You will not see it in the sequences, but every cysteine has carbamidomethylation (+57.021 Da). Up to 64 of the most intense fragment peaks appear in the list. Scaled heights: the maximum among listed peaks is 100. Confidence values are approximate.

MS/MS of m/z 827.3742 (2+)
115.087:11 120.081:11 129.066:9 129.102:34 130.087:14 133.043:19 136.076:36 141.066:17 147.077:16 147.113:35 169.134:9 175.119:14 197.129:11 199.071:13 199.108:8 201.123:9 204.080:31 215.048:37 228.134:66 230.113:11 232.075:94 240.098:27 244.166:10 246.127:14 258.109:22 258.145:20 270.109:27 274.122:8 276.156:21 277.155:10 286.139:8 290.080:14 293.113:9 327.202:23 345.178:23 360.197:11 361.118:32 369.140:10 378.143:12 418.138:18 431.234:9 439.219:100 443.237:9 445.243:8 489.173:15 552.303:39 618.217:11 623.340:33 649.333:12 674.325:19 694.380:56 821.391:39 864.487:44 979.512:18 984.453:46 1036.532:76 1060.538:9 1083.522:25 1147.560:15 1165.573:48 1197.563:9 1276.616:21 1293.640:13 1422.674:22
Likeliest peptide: ACEQEGDGIAAIYEK - 65%; alternatively ACEQEGDGLAAIYEK - 35%
Mass alone cannot separate the I and L versions.
Annotation (best match): 129.102 = y1-H2O, 130.087 = y1-NH3, 133.043 = immonium C(cam), 136.076 = immonium Y, 147.113 = y1, 204.080 = a2, 230.113 = internal-EQ-CO, 232.075 = b2, 240.098 = internal-EQ-H2O, 258.109 = internal-EQ, 258.145 = y2-H2O, 276.156 = y2, 277.155 = internal-IY, 286.139 = internal-DGI, 290.080 = internal-CE, 293.113 = internal-YE, 361.118 = b3, 418.138 = internal-CEQ, 439.219 = y3, 489.173 = b4, 552.303 = y4, 618.217 = b5, 623.340 = y5, 694.380 = y6, 864.487 = y8, 979.512 = y9, 1036.532 = y10, 1147.560 = y11-H2O, 1165.573 = y11, 1276.616 = y12-NH3, 1293.640 = y12, 1422.674 = y13

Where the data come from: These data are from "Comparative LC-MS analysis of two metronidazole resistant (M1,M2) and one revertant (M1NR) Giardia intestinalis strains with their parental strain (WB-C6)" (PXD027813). The sample is from Giardia lamblia ATCC 50803. Sample details: material: trophozoite cells; medium: TYI-S-33; strain: WB-C6; genotype: parental, metronidazole sensitive. For digestion, trypsin was used. Fragmentation was carried out by HCD, with Q Exactive Plus as the instrument.